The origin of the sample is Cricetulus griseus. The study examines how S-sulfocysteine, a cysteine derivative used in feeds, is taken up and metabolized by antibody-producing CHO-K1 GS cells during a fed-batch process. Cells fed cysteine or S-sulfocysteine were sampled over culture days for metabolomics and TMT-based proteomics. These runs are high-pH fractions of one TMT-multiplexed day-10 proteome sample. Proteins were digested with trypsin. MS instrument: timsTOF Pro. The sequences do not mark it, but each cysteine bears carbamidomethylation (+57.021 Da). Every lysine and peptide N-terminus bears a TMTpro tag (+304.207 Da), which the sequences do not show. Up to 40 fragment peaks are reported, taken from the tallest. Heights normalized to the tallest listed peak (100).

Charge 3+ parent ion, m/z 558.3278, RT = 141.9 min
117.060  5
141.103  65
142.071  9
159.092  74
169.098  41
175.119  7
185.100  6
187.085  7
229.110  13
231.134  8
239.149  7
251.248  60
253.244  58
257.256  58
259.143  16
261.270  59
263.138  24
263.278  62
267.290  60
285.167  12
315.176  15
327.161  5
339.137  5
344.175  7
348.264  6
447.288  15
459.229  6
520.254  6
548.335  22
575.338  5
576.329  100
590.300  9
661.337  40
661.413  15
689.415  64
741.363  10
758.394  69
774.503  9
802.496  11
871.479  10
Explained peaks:
576.329: b3
159.092: immonium W
758.394: y7
141.103: internal PA-CO
689.415: b4
169.098: internal PA
661.337: y6
548.335: a3
447.288: b2
802.496: b5
871.479: y8
741.363: y7-NH3
774.503: a5
590.300: y5
175.119: y1
344.175: y2-NH3
Match: AAELLLPAASAWR (99%)
Mods: only the fixed ones | Calculated mass: 1671.9633 Da | Precursor mass error: -1.0 ppm | Bonds covered: 8 of 12 | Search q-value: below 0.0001 | Precursor neutral mass: 1671.962 Da